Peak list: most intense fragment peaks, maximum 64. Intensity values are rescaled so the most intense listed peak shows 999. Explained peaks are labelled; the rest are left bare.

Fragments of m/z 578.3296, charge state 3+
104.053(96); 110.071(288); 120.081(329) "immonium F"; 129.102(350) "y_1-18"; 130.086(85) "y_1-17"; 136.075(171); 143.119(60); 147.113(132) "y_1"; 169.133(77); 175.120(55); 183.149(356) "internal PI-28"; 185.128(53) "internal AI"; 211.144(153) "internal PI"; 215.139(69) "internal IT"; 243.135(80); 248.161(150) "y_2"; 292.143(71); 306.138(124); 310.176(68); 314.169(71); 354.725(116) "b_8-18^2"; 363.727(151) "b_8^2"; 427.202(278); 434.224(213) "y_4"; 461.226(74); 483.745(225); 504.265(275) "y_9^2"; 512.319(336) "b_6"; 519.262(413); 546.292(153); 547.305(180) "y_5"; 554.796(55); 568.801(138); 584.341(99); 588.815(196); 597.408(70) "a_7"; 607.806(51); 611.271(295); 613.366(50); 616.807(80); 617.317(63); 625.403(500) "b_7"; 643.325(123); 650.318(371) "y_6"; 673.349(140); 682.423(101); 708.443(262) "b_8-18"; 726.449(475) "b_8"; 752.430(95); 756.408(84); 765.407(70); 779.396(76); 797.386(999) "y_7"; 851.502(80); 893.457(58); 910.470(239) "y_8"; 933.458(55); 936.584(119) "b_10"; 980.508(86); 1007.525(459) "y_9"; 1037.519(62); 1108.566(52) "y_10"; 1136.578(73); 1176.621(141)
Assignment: KAIAAGITPIFCIGETK
Estimated confidence: 0.99
PTMs: none | Calculated mass: 1731.9593 Da | Intensity explained: 59% | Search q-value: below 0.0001 | Protein match: Triosephosphate isomerase (tpiA, B2UP29) | Neutral mass: 1731.967 Da | Residues the ladder does not order: K1-G6, G14-E15
Probably co-isolated: ERMGHIELAVPVSHIWFYK/4 at m/z 578.81, with 310.176 -> y_2, 611.271 -> b_5, 643.325 -> y_4, 756.408 -> y_5, 1037.519 -> b_9, 1176.621 -> y_9

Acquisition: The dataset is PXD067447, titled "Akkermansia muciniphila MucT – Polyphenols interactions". Species sampled: Akkermansia muciniphila ATCC BAA-835. Conditions of this sample: strain: MucT (ATCC BAA-835); material: cells; medium: basal medium; treatment: vehicle control; time: 12 h. For digestion, trypsin was used. For these measurements the instrument was Orbitrap Exploris 480 and fragmentation was done by HCD.